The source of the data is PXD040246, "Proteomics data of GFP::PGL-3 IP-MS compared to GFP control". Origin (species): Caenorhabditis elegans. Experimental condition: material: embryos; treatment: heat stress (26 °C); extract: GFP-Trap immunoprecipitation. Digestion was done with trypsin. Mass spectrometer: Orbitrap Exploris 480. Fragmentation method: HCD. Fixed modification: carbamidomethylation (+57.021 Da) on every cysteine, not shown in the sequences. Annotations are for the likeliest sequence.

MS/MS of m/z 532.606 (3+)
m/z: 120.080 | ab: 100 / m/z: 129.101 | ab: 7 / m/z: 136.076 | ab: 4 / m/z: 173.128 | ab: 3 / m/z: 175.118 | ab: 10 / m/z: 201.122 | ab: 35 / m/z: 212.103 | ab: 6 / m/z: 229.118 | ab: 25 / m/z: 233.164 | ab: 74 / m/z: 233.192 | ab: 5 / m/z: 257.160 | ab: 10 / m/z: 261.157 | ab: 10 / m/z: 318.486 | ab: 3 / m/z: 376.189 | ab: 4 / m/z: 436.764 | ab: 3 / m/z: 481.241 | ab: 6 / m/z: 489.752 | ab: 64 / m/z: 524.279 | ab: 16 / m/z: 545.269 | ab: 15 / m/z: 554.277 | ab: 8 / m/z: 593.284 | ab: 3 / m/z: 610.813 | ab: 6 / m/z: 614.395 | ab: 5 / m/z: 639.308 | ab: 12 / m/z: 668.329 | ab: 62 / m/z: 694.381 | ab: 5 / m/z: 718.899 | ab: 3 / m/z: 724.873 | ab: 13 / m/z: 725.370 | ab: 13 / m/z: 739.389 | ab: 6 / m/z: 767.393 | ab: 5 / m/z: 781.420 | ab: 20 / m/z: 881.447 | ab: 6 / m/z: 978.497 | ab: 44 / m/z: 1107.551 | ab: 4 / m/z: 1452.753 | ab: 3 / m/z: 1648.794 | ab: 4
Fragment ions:
120.080,imm F
233.164,a2
489.752,y8 2+
668.329,y11 2+
978.497,y8
201.122,internal ID-CO
229.118,internal ID
524.279,y4
545.269,y9-H2O 2+
725.370,y12 2+ M+1
724.873,y12 2+
639.308,y5
257.160,y2-NH3
261.157,b2
175.118,y1
554.277,y9 2+
610.813,y10 2+
212.103,internal PN
481.241,y8-NH3 2+
881.447,y7
767.393,y6
136.076,imm Y
1107.551,y9
376.189,b3
First choice: FIDLEPNKDYSVR (0.99)
Modifications: none
Elemental formula: C72H110N18O23
Calculated monoisotopic mass: 1594.7991 Da
Matched intensity: 89%
Bond coverage: 10 of 12
Observed mass: 1594.796 Da
Order not shown by the fragments: Y10-V12